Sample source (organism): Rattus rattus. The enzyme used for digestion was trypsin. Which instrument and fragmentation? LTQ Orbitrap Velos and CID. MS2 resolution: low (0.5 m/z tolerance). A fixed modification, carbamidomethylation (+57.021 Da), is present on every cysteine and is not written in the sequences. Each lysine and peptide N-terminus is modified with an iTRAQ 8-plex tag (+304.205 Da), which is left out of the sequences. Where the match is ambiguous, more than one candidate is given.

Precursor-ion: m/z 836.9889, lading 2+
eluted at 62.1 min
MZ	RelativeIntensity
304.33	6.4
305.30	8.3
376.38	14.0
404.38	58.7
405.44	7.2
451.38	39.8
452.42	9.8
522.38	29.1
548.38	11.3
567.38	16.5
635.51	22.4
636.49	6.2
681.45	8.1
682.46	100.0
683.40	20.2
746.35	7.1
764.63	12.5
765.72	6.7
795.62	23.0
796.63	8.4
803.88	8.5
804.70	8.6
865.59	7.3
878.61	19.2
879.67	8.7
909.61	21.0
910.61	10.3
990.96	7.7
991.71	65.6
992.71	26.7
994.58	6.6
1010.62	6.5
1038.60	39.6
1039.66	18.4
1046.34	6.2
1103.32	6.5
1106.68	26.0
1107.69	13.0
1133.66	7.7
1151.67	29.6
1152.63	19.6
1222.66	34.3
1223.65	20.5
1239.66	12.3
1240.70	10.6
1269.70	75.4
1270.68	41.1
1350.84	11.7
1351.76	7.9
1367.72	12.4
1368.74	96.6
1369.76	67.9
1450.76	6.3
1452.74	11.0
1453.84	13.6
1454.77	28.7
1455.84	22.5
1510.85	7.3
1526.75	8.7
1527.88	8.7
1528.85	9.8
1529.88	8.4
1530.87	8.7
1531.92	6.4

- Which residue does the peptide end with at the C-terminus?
  Lysine, symbol K.

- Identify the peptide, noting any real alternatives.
  VYDLNEIAK
P(correct): 99%
Alternatives: none in contention

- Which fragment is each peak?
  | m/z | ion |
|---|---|
| 376.38 | a1 |
| 404.38 | b1 |
| 405.44 | b1 M+1 |
| 451.38 | y1 |
| 452.42 | y1 M+1 |
| 522.38 | y2 |
| 567.38 | b2 |
| 635.51 | y3 |
| 636.49 | y3 M+1 |
| 682.46 | b3 |
| 683.40 | b3 M+1 |
| 764.63 | y4 |
| 765.72 | y4 M+1 |
| 795.62 | b4 |
| 796.63 | b4 M+1 |
| 878.61 | y5 |
| 879.67 | y5 M+1 |
| 909.61 | b5 |
| 910.61 | b5 M+1 |
| 991.71 | y6 |
| 992.71 | y6 M+1 |
| 1010.62 | a6 |
| 1038.60 | b6 |
| 1039.66 | b6 M+1 |
| 1106.68 | y7 |
| 1107.69 | y7 M+1 |
| 1133.66 | b7-H2O |
| 1151.67 | b7 |
| 1152.63 | b7 M+1 |
| 1222.66 | b8 |
| 1223.65 | b8 M+1 |
| 1269.70 | y8 |
| 1270.68 | y8 M+1 |

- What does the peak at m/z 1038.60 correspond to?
  The annotation at m/z 1038.60 is b6, which stands for the first 6 residues (VYDLNE), charge 1+.

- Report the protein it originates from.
  Ester hydrolase C11orf54 homolog (Q5U2Q3, Rattus norvegicus), residues 77 to 85 (shared; other genes: 1).